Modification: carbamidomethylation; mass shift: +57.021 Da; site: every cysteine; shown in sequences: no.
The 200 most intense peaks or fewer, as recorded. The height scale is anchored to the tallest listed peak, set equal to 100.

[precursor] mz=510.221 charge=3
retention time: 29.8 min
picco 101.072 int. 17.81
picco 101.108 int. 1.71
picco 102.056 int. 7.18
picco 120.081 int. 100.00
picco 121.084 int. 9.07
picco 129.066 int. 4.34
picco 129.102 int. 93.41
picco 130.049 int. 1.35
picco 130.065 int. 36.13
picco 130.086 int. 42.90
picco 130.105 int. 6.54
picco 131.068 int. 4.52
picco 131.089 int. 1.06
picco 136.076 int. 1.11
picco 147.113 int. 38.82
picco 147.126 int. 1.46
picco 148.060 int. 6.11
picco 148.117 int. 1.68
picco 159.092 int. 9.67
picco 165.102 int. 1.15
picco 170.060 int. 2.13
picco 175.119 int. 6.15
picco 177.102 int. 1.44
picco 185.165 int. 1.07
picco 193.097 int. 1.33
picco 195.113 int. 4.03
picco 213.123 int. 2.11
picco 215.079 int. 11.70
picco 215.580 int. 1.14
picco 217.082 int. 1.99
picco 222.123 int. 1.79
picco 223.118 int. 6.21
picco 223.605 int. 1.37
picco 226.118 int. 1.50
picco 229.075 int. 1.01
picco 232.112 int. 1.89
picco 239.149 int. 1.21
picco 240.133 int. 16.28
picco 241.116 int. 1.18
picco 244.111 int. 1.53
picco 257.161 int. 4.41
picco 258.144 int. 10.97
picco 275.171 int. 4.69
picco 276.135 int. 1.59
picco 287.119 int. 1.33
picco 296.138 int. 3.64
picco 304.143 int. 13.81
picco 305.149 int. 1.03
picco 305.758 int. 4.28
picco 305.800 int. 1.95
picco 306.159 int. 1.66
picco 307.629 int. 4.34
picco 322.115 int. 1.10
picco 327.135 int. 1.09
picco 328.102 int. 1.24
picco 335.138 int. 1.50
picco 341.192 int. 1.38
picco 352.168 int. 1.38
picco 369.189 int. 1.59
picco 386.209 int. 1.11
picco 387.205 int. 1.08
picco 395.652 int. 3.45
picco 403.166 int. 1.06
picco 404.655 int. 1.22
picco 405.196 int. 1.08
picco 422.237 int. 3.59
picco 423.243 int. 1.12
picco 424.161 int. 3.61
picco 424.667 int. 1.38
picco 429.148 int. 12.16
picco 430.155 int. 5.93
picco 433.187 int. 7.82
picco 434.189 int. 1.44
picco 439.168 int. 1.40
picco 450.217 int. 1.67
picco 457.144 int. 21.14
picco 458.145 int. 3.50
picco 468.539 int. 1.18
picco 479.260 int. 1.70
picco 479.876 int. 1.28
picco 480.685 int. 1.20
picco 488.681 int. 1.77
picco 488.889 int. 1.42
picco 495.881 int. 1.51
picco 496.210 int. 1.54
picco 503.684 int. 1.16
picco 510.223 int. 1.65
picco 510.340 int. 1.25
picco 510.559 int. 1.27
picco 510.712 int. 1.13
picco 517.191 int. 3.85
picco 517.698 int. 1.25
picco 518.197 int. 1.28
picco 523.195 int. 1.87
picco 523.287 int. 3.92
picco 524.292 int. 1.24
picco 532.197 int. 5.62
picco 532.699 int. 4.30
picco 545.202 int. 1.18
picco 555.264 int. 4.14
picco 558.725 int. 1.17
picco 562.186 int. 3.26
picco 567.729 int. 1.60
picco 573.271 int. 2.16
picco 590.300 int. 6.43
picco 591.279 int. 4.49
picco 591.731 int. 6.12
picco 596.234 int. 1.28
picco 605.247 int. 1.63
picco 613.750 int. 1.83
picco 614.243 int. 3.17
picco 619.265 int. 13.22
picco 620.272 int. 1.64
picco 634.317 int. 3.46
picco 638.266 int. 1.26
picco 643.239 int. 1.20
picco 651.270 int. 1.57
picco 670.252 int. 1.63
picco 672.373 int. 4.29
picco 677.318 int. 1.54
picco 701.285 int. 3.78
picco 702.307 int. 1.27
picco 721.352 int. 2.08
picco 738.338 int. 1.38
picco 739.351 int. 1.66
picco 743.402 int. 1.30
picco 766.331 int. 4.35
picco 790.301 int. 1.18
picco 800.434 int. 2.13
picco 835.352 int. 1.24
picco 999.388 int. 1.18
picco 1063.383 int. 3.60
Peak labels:
y1 +K	147.113
y2 +Q	275.171
y3 +F	422.237
y4 +T	523.287
y6 +SE	739.351
b2 +M(ox)R	304.143
b3 +E(al)	457.144
b3++	229.075
b4++ +W	322.115
b5 +F	790.301
b5++	395.652
b6++ +S	439.168
b7++ +E	503.684
y1-H2O	129.102
y1-NH3	130.086
y2-H2O	257.161
y2-NH3	258.144
y5-H2O	634.317
y6-H2O	721.352
b2-NH3	287.119
b8-H2O++	545.202
a3	429.148
parent-CH4SO+++	488.889
parent+++	510.223
internal-SE	217.082
internal-FQ	276.135
immonium Q	101.072
immonium K	101.108
immonium E	102.056
immonium F	120.081
immonium W	159.092
immonium F 13C	121.084
y1-NH3 13C	131.089
y1 13C	148.117
b2 13C	305.149
y3 13C	423.243
a3 13C	430.155
b3 13C	458.145
parent+++ 13C	510.559
y4 13C	524.292
Proposed peptide: M(ox)REWFSETFQK plus an aluminium ion in place of three protons (+23.958 Da), site not determined, good, 90%
Protein match: Apolipoprotein C-I (APOC1, P02654); Position in protein: 64-74; Taxon: Homo sapiens; Neutral mass: 1527.641 Da

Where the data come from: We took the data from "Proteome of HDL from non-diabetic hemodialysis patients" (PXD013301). The biological source of the sample is Homo sapiens. The study characterises the protein composition of HDL particles isolated from plasma of non-diabetic hemodialysis patients and compares it with HDL from healthy potential kidney donors. Label-free quantification identifies HDL proteins that are more or less abundant in hemodialysis patients. Experimental condition: material: HDL from plasma; clinical group: healthy control (potential kidney donor). Proteolysis was carried out with trypsin. MS instrument: Q Exactive.